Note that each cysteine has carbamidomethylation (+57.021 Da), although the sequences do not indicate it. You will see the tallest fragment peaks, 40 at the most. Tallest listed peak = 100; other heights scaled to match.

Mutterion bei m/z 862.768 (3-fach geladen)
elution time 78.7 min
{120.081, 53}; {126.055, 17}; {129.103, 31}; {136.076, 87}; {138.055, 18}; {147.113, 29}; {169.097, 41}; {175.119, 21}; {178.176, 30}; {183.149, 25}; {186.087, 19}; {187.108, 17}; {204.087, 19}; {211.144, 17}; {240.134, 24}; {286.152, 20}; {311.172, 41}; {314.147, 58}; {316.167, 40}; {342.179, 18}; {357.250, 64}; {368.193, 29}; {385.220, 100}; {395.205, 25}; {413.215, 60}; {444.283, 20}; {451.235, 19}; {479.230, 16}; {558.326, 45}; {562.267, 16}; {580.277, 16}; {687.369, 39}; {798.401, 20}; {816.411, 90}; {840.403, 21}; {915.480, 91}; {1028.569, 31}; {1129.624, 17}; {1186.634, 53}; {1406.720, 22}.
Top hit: AGGAGVPAFYTSTGYGTLVQ(+0.98)EGGSPIK
Match probability: 0.99
Also possible: none close
Formula: C116H176N28O39
Matched intensity: 78%
Precursor neutral mass: 2585.282 Da
Interpreted peaks:
{120.081, 53} = Imm-F; {126.055, 17} = ?; {129.103, 31} = y1-H2O; {136.076, 87} = Imm-Y; {138.055, 18} = ?; {147.113, 29} = y1; {169.097, 41} = int. PA; {175.119, 21} = ?; {178.176, 30} = ?; {183.149, 25} = int. PI-CO; {186.087, 19} = b3; {187.108, 17} = ?; {204.087, 19} = ?; {211.144, 17} = int. PI; {240.134, 24} = ?; {286.152, 20} = a5; {311.172, 41} = ?; {314.147, 58} = b5; {316.167, 40} = int. PAF; {342.179, 18} = ?; {357.250, 64} = y3; {368.193, 29} = ?; {385.220, 100} = a6; {395.205, 25} = b6-H2O; {413.215, 60} = b6; {444.283, 20} = y4; {451.235, 19} = ?; {479.230, 16} = int. PAFY; {558.326, 45} = y6; {562.267, 16} = ?; {580.277, 16} = int. PAFYT; {687.369, 39} = y7; {798.401, 20} = y8-H2O; {816.411, 90} = y8; {840.403, 21} = ?; {915.480, 91} = y9; {1028.569, 31} = y10; {1129.624, 17} = ?; {1186.634, 53} = y12; {1406.720, 22} = y14.

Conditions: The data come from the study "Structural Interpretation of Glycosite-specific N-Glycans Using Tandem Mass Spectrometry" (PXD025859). Conditions of this sample: organism: Mus musculus; material: brain; treatment: sialidase. Enzyme: trypsin. Peptides were fragmented with HCD and the spectra were recorded on Orbitrap Fusion Lumos.